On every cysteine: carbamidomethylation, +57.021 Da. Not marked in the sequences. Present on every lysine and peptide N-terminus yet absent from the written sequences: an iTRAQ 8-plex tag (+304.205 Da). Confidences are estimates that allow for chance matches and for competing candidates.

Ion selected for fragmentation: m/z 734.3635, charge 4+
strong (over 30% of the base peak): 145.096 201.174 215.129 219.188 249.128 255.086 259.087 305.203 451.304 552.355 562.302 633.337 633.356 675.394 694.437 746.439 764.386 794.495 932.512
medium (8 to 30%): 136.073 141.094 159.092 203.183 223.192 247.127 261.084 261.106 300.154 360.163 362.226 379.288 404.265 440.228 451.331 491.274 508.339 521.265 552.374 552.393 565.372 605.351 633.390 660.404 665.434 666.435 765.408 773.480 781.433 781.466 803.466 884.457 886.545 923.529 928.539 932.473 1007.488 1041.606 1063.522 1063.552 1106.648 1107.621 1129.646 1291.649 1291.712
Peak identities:
491.274: b2
552.374: y2
605.351: a4
633.356: b4
764.386: b5
794.495: y4
884.457: y13++
923.529: y5
1007.488: b7
Peptide: DAAAMQDCMEVLADSVEELTK (very likely, 90%)
Formula: C108[13C]14H204N30[15N]2O44S3 | Theoretical neutral mass: 2933.4282 Da | Error: -1.1 ppm | Share of listed intensity explained: 15% | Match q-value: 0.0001 | Measured neutral mass: 2933.425 Da
Further peaks fit a co-eluting peptide: EIQAGEMVEFASGVK (3+, m/z 735.06): b3 675.394, y4 694.437, b4 746.439, b9 1291.649

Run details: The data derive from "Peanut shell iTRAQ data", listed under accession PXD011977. This sample is of Arachis hypogaea origin. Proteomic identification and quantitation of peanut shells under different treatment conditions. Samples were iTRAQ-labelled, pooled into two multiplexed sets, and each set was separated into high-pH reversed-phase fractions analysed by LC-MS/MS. Experimental condition: run type: fraction series; material: shell; extract: high-pH reversed-phase peptide fraction; itraq channels: mixed treatment conditions. Digest: trypsin. The instrument in this experiment was TripleTOF 5600.